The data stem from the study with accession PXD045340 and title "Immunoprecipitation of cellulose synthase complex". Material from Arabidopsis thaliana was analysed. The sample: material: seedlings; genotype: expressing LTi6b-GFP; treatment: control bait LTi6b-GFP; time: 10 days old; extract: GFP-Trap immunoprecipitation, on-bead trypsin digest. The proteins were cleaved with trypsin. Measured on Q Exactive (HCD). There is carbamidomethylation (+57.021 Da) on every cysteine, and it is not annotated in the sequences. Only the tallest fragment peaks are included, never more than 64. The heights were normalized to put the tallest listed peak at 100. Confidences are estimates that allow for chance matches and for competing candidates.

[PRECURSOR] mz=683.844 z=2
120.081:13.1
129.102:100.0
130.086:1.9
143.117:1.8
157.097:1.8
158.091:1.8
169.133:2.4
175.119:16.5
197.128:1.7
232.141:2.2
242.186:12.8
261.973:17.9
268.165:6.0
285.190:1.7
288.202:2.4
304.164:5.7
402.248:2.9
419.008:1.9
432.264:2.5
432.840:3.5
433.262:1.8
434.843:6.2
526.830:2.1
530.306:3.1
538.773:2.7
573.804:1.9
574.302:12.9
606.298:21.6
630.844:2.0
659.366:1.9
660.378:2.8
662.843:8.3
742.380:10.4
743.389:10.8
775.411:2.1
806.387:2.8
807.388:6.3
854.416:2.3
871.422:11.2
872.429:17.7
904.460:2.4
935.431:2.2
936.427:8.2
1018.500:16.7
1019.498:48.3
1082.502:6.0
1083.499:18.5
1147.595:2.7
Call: (carb)-IKFEM(ox)EQNLR
Chance of being right: 75%
Measured neutral mass: 1365.673 Da
Matched peaks:
- 129.102: a1
- 1018.500: y8-CH4SO
- 175.119: y1
- 120.081: immonium F
- 268.165: b2-NH3
- 1082.502: y8
- 530.306: y4
- 402.248: y3
- 806.387: y6
- 432.264: b3
- 288.202: y2
- 935.431: y7
- 158.091: y1-NH3
- 157.097: b1
- 285.190: b2